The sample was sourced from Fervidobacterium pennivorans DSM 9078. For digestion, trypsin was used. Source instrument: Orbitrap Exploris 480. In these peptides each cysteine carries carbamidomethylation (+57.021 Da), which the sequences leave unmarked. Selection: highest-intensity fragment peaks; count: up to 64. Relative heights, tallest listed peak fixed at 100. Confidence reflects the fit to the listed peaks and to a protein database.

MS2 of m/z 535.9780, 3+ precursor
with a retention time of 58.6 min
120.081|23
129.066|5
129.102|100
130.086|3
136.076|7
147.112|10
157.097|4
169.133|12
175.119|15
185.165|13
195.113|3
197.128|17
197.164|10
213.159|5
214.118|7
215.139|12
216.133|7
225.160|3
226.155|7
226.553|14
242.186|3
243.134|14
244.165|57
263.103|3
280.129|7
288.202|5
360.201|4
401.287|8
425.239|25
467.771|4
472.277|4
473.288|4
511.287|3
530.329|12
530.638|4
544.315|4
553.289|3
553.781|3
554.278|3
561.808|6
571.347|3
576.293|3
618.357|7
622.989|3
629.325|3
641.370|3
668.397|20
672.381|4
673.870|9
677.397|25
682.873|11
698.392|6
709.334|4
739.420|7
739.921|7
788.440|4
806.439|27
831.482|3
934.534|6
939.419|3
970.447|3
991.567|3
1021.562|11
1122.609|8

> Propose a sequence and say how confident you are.
KIELTSKEFEILR
How sure: secure

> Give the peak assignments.
y1 at 175.119; y2 at 288.202; y3 at 401.287; y4 at 530.329; y5 at 677.397; y6 at 806.439; y7 at 934.534; y7 2+ at 467.771; y8 at 1021.562; y8 2+ at 511.287; y9 at 1122.609; y9 2+ at 561.808; y10 2+ at 618.357; y11 2+ at 682.873; y12 2+ at 739.420; b2 at 242.186; y11-H2O 2+ at 673.870; b2-NH3 at 225.160; imm F at 120.081; y12 2+ 13C at 739.921

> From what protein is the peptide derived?
Response regulator with CheY-like receiver domain and winged-helix DNA-binding domain (Ferpe_1799, H9UEA9), residues 146 to 158.

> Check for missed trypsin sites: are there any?
Yes; the enzyme missed 2, after K1 and K7.